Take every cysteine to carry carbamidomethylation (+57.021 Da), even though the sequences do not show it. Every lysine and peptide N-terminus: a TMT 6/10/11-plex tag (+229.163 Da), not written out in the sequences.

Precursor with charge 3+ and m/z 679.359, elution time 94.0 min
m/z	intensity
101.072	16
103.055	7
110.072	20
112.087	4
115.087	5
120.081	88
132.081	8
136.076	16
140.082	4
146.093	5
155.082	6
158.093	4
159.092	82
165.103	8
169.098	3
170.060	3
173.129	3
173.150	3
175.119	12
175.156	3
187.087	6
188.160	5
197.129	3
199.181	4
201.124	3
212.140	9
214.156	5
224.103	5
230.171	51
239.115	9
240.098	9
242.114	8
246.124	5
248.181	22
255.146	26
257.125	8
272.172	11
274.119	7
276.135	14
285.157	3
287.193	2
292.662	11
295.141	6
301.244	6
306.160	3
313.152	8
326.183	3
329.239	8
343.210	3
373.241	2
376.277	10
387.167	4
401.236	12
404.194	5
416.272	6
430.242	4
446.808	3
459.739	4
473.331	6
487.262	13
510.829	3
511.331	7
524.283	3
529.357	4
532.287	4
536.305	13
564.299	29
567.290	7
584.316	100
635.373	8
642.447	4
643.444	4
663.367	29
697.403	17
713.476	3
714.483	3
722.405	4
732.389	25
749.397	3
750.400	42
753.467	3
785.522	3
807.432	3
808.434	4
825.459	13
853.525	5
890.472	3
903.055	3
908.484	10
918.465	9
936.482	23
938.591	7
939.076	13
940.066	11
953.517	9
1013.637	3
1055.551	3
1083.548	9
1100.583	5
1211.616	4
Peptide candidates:
1. GNYVSWFQQIPGSAPR, probability 99%
Molecular formula: C91[13C]4H139N24[15N]O25
Theoretical neutral mass: 2035.0478 Da
Explained intensity: 73%
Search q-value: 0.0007
Neutral mass: 2035.055 Da
Residues whose order the peaks leave open: none
Ions assigned: imm. Q = 101.07; imm. R-NH3 = 112.09; imm. F = 120.08; imm. Y = 136.08; PG internal = 155.08; y1-NH3 = 158.09; imm. W = 159.09; AP internal = 169.10; y1 = 175.12; PGS-H2O internal = 224.10; whole tag = 230.17; PGS internal = 242.11; SW-CO internal = 246.12; y2-NH3 = 255.15; QQ internal = 257.13; y2 = 272.17; SW internal = 274.12; FQ internal = 276.14; b1 = 287.19; y6^2 = 292.66; PGSA internal = 313.15; y3-NH3 = 326.18; y3 = 343.21; a2 = 373.24; b2 = 401.24; FQQ internal = 404.19; y4 = 430.24; y5 = 487.26; a3 = 536.31; b3 = 564.30; y6-NH3 = 567.29; y6 = 584.32; a4 = 635.37; b4 = 663.37; y7 = 697.40; a5 = 722.41; b5-H2O = 732.39; b5 = 750.40; y8-NH3 = 808.43; y8 = 825.46; a6 = 908.48; b6-H2O = 918.47; b6 = 936.48; y9 = 953.52; a7 = 1055.55; b7 = 1083.55; y10 = 1100.58; b8 = 1211.62

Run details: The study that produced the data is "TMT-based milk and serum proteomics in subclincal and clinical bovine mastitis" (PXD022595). In terms of species, the sample is from Bos taurus. Naturally occurring bovine mastitis was studied by quantifying milk and serum proteome changes in healthy cows, cows with subclinical mastitis and cows with clinical mastitis. Samples from individual cows were TMT sixplex labelled together with a pooled internal standard and analysed by shotgun LC-MS/MS; these runs are the serum sets. BCA protein assay; 35 µg protein reduced (DTT), alkylated (IAA), acetone-precipitated, trypsin-digested; TMT sixplex labelling with pooled internal standard; DDA LC-MS/MS on Q Exactive. Recorded for this sample: material: serum. Cleaved with trypsin. Tandem mass spectra were obtained on Q Exactive.